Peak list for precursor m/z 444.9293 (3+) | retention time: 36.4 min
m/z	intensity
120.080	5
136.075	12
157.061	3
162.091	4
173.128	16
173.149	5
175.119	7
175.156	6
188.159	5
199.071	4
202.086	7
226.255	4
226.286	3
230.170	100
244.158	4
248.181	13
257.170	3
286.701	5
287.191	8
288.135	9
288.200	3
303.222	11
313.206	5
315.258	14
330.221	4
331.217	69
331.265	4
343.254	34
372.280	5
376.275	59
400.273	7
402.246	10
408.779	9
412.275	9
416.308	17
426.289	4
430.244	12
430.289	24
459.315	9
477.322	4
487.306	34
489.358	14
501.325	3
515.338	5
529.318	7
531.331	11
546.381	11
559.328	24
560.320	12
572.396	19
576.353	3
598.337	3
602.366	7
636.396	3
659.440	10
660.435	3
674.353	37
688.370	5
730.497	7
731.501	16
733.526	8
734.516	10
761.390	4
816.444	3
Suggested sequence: [TMT6plex]-LSEDSLT[Dehydrated]K[TMT6plex], 0.85; or another sequence or form, 0.15
Molecular formula: C53[13C]8H103N11[15N]2O19
Precursor error: -3.1 ppm
Explained intensity: 46%
Bonds covered: 7 of 7
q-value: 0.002
Neutral mass: 1331.766 Da
Residues whose order the peaks leave open: none
Peak identities:
* 230.17 = tag ion
* 286.70 = y3 2+
* 315.26 = a1
* 330.22 = y4 2+
* 343.25 = b1
* 376.28 = y1
* 412.28 = b2-H2O
* 430.29 = b2
* 459.32 = y2
* 531.33 = a3
* 559.33 = b3
* 572.40 = y3
* 659.44 = y4
* 674.35 = b4
* 761.39 = b5

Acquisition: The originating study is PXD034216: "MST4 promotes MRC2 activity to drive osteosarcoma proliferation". Species sampled: Homo sapiens. Conditions of this sample: strain: SaOS-2; material: osteosarcoma cells; tmt mix: MST4 overexpression and empty vector control, three replicates each. The proteins were cleaved with trypsin. Instrument: Orbitrap Fusion (fragmentation by HCD).